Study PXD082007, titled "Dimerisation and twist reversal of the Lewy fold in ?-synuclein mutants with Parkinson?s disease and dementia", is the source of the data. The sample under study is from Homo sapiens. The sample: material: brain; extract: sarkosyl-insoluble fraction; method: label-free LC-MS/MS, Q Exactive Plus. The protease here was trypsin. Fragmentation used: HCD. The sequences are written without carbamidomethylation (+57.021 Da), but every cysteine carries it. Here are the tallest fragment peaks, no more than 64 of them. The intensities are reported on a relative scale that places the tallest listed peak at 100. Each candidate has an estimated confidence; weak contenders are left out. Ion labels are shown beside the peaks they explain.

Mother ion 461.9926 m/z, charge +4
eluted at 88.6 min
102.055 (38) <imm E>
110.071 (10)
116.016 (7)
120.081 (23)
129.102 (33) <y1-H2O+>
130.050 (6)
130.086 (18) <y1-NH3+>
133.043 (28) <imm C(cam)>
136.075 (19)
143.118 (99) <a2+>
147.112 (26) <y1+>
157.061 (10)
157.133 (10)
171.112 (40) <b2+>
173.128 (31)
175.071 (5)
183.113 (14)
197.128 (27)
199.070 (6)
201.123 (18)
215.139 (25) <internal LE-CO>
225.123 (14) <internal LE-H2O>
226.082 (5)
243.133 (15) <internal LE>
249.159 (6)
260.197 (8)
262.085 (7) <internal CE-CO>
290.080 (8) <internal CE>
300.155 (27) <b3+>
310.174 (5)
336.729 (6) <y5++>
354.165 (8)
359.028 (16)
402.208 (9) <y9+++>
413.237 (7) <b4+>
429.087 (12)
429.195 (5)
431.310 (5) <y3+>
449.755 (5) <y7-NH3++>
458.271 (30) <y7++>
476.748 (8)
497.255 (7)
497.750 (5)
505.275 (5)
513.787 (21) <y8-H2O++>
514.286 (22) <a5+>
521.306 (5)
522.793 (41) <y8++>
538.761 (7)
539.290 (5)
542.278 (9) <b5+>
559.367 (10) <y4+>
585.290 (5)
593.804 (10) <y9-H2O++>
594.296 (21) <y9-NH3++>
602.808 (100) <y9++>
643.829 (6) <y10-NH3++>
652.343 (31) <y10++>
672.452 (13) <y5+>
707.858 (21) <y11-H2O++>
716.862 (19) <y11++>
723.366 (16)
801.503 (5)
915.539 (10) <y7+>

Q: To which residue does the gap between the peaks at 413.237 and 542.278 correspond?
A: It works out to 129.041, which fits glutamate (E) (residue mass 129.043).

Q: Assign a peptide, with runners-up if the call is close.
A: GLELEVCENELQRKK
How sure: 0.99

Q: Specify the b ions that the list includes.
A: b2, b3, b4 and b5.

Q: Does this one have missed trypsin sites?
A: 2 (after R13 and K14).